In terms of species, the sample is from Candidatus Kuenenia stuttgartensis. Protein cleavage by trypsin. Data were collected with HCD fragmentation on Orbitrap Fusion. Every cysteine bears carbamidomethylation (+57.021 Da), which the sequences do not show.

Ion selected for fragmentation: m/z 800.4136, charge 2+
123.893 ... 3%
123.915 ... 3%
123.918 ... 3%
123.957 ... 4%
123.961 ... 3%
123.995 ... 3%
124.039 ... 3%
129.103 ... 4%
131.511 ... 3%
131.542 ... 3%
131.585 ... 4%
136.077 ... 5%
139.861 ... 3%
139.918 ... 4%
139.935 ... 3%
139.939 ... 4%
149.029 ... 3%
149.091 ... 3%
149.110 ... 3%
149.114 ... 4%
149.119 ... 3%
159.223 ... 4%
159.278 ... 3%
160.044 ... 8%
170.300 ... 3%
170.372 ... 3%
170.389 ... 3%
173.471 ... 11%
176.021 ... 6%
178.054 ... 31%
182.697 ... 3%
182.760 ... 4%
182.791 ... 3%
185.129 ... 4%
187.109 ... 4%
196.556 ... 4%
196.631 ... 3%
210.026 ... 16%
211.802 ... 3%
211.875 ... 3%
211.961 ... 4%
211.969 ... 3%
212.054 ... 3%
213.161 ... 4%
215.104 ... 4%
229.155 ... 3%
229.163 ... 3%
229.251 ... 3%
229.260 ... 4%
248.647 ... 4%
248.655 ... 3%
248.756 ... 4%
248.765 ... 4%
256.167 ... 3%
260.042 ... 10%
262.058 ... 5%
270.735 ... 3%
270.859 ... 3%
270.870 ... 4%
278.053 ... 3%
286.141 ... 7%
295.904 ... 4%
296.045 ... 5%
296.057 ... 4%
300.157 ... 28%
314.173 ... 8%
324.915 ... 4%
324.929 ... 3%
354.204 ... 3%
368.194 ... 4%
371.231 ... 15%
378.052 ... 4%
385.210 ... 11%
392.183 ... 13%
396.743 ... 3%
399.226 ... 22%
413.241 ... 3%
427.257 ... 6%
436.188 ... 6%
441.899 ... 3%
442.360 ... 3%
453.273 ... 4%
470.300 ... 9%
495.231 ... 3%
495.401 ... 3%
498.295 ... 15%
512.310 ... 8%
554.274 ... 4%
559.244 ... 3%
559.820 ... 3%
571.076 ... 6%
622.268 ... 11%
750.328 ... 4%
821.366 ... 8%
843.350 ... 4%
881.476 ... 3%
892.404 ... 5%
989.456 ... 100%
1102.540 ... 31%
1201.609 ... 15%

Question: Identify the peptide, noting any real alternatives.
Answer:
1) LADVVLPAAQWCEK: firm, 99%

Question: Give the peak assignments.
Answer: y1-H2O 129.10, b2 185.13, internal-ADV 286.14, b3 300.16, internal-DVV 314.17, internal-PAAQ 368.19, a4 371.23, internal-ADVV 385.21, b4 399.23, internal-DVVL 427.26, y3 436.19, a5 470.30, y8++ 495.23, b5 498.30, internal-PAAQW 554.27, y4 622.27, y5 750.33, y6 821.37, y7 892.40, y8 989.46, y9 1102.54, y10 1201.61